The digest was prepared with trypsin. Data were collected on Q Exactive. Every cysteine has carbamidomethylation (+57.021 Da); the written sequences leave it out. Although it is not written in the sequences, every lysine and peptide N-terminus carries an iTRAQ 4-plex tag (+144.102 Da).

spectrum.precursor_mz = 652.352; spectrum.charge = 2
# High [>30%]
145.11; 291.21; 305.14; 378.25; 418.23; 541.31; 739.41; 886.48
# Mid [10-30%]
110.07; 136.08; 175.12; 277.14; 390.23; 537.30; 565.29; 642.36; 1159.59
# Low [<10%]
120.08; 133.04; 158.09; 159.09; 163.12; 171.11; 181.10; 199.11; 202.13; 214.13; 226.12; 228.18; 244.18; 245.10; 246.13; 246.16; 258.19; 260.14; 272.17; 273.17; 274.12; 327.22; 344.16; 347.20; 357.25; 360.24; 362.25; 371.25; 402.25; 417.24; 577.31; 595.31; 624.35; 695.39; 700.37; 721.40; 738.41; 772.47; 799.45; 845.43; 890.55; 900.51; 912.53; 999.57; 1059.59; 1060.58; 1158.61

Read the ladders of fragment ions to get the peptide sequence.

The 2+ precursor at m/z 652.352 corresponds to a neutral mass of 1302.689 Da.

y fragments, read from the C-terminus, starting with one water and one proton (19.018):
y1 291.21: +272.19 = K(+144.10)
y2 378.25: +87.04 = S
y3 541.31: +163.06 = Y
y4 642.36: +101.05 = T
y5 739.41: +97.05 = P
y6 886.48: +147.07 = F
y7 999.57: +113.09 = L/I
Between the last y ion and the whole peptide (MH+): 304.13 = C(+57.02) with the terminal +144.10

b ions in order from the N-terminus, measured from a proton (1.007):
b1 305.14: +304.13 = C(+57.02) with the terminal +144.10
b2 418.23: +113.09 = L/I
b3 565.29: +147.06 = F

Peptide match CIFPTYSK; calc. mass 1302.689 Da. Note that the steps do not separate L from I.

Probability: 0.99
Peaks accounted for: [(120.08, "imm(F)"), (133.04, "imm(C(cam))"), (136.08, "imm(Y)"), (145.11, "tag ion"), (171.11, "internal PT-28"), (181.10, "internal PT-18"), (199.11, "internal PT"), (277.14, "a1"), (291.21, "y1"), (305.14, "b1"), (360.24, "y2-18"), (378.25, "y2"), (390.23, "a2"), (418.23, "b2"), (537.30, "a3"), (541.31, "y3"), (565.29, "b3"), (624.35, "y4-18"), (642.36, "y4"), (721.40, "y5-18"), (739.41, "y5"), (886.48, "y6"), (999.57, "y7")]